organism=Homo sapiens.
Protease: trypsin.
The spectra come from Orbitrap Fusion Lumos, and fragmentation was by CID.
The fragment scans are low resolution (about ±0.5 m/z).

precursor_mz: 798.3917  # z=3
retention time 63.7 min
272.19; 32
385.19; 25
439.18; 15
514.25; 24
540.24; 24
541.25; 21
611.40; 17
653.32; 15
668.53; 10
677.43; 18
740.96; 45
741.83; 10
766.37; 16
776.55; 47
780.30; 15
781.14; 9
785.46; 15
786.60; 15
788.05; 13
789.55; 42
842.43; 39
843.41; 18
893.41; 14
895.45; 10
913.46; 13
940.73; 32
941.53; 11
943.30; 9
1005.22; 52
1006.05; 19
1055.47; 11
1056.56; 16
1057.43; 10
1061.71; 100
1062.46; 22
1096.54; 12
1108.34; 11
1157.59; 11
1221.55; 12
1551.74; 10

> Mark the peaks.
272.19 [y2] | 385.19 [y3] | 514.25 [y4] | 785.46 [y7] | 842.43 [y8] | 913.46 [y9] | 893.41 [b5] | 1221.55 [b8] | 611.40 [b8 2+] | 740.96 [b10 2+] | 1551.74 [b11] | 776.55 [b11 2+] | 940.73 [b15 2+] | 1005.22 [b16 2+] | 1061.71 [b17 2+] | 895.45 [y9-H2O] | 843.41 [y8 isotope]

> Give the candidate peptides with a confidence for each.
[TMTpro]-NETDESQIQMAGGDVELPR (very strong, 99%)

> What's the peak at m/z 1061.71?
Ion: b17 2+. m/z: 1061.71. Corresponds to the first 17 residues (NETDESQIQMAGGDVEL), charge 2+.

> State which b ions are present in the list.
b5, b8, b10, b11, b15, b16 and b17.